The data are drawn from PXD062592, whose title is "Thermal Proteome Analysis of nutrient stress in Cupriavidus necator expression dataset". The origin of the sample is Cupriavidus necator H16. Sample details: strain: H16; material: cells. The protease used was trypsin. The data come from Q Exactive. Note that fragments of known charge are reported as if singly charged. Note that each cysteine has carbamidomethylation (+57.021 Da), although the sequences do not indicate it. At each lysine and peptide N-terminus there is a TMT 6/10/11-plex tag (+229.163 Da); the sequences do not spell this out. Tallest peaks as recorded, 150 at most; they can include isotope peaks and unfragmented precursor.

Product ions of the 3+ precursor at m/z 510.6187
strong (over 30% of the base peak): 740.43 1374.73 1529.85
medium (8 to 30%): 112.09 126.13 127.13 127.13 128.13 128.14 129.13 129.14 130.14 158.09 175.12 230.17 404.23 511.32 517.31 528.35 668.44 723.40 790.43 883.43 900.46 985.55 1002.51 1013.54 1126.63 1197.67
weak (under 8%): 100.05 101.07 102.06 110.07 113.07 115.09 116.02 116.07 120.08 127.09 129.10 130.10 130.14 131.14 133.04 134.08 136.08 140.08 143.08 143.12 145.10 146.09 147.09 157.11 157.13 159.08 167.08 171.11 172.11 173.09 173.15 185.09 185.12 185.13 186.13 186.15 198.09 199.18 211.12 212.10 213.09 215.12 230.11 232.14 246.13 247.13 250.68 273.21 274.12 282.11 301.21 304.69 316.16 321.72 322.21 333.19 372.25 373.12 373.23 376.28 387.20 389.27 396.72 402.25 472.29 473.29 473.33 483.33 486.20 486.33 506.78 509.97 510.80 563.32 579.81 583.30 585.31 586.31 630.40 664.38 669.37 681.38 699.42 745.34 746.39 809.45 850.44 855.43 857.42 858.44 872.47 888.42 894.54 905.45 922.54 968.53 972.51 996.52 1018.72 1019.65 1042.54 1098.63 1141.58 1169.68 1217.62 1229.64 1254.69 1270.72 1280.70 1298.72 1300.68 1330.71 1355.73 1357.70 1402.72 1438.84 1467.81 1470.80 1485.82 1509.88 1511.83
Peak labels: 112.09 (immonium R-NH3); 126.13 (reporter ion); 127.13 (reporter ion); 127.13 (reporter ion); 128.13 (reporter ion); 128.14 (reporter ion); 129.13 (reporter ion); 129.14 (reporter ion); 130.14 (reporter ion); 130.14 (reporter ion); 131.14 (reporter ion); 133.04 (immonium C(cam)); 145.10 (internal AT-CO); 157.11 (y1-H2O); 157.13 (internal IA-CO); 158.09 (y1-NH3); 159.08 (internal TG); 173.09 (internal AT); 175.12 (y1); 185.09 (internal PD-CO); 185.13 (internal IA); 212.10 (internal ATG-H2O); 213.09 (internal PD); 215.12 (y2-NH3); 230.11 (internal ATG); 230.17 (intact tag); 232.14 (y2); 246.13 (internal CI-CO); 247.13 (internal CI-CO M+1); 273.21 (a1); 274.12 (internal CI); 301.21 (b1); 304.69 (b4-NH3++); 316.16 (y3-NH3); 333.19 (y3); 372.25 (b2); 373.12 (internal PDC); 387.20 (y4-NH3); 404.23 (y4); 486.20 (internal PDCI); 517.31 (y5); 528.35 (b3); 579.81 (y10++); 630.40 (y6); 669.37 (b11-H2O++); 723.40 (b5-NH3); 740.43 (b5); 790.43 (y7); 872.47 (a6); 883.43 (b6-NH3); 888.42 (y8-NH3); 900.46 (b6); 905.45 (y8); 985.55 (a7); 996.52 (b7-NH3); 1002.51 (y9); 1013.54 (b7); 1098.63 (a8); 1126.63 (b8); 1141.58 (y10-NH3); 1169.68 (a9); 1197.67 (b9); 1229.64 (y11); 1270.72 (a10); 1280.70 (b10-H2O); 1298.72 (b10); 1355.73 (b11); 1529.85 (precursor)
Sequence: AARPDCIIATGR
Chance of being right: 99%
Alternative assignments: none close
PTMs: only the fixed ones; Molecular formula: C61[13C]4H113N20[15N]O19S; Error: -0.3 ppm; Explained intensity: 75%; Backbone bonds with an ion: 11 of 11; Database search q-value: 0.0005; Protein: Malic enzyme (NADP) (maeB, Q0KCX7); Protein positions: 315-326; Species: Cupriavidus necator; Observed mass: 1528.834 Da; Stretches of unproven order: none